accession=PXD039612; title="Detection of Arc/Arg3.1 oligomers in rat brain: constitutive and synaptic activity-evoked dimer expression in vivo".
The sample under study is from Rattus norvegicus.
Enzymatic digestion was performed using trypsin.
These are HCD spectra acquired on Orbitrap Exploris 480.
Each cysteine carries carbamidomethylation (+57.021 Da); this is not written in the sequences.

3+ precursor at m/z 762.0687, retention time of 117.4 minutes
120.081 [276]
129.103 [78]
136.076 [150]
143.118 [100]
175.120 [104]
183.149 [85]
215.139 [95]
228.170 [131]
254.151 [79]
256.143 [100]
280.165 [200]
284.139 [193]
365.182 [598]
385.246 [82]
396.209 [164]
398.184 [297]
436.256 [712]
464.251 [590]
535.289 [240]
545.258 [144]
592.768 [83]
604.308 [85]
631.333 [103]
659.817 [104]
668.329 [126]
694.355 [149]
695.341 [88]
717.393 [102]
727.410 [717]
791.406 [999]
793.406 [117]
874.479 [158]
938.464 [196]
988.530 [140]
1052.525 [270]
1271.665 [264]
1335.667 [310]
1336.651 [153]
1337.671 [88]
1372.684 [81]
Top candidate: (-17.03)-QPVGVASIITPWNFPSAM(+15.99)ITR [fairly high]
Mass error: +5.3 ppm
Share of listed intensity explained: 79%
Protein: Succinate-semialdehyde dehydrogenase, mitochondrial (Aldh5a1, P51650)
Position in protein: 181-201
Protein's organism: Rattus norvegicus
Observed mass: 2283.184 Da
Residues whose order the peaks leave open: Q1-G4, S7-T10, P11-W12, S16-T20
Fragment ions: 175.120 (y1); 694.355 (y6); 791.406 (y7); 396.209 (y7++); 938.464 (y8); 1052.525 (y9); 1335.667 (y11); 668.329 (y11++); 365.182 (b4); 464.251 (b5); 535.289 (b6); 727.410 (y7-CH4SO); 874.479 (y8-CH4SO); 659.817 (y11-NH3++); 604.308 (b7-H2O); 717.393 (b8-H2O); 280.165 (a3); 436.256 (a5); 215.139 (int(IT)); 254.151 (int(PVG)); 256.143 (int(PW-CO)); 284.139 (int(PW)); 385.246 (int(ASII)); 398.184 (int(PWN)); 120.081 (imm(F))